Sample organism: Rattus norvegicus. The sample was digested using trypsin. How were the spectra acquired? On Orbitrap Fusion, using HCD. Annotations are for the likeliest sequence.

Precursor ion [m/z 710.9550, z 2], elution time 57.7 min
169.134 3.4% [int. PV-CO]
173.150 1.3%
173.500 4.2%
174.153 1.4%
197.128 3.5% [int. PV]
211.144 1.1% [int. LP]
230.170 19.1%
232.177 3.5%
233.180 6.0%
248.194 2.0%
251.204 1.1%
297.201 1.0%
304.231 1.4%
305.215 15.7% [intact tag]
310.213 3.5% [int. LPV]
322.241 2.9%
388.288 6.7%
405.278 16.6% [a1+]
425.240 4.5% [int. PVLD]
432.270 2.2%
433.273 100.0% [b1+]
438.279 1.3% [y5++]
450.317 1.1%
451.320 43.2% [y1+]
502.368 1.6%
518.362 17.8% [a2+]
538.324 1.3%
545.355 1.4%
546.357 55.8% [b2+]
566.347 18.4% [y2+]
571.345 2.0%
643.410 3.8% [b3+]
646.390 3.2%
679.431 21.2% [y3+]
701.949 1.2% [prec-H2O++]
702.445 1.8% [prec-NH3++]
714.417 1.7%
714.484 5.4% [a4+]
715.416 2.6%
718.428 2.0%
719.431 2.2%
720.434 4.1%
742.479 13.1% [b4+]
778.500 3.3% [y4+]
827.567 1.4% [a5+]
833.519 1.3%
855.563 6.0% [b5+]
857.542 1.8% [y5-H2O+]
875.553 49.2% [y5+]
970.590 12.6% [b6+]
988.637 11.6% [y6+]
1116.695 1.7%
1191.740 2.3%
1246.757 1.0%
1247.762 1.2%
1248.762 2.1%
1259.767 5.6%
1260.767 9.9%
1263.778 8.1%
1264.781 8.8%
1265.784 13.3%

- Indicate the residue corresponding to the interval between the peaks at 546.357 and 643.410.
  The match is proline (P): gap 97.053, residue mass 97.053.

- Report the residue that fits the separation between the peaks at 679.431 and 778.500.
  gap=99.069; residue=valine (V); residue mass=99.068

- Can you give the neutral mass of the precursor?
  Neutral mass: 1419.895 Da; formula: (m/z − 1.00728) × 2.

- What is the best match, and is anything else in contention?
  (tmtpro)-QLPVLDK(tmtpro) (prob. 0.99)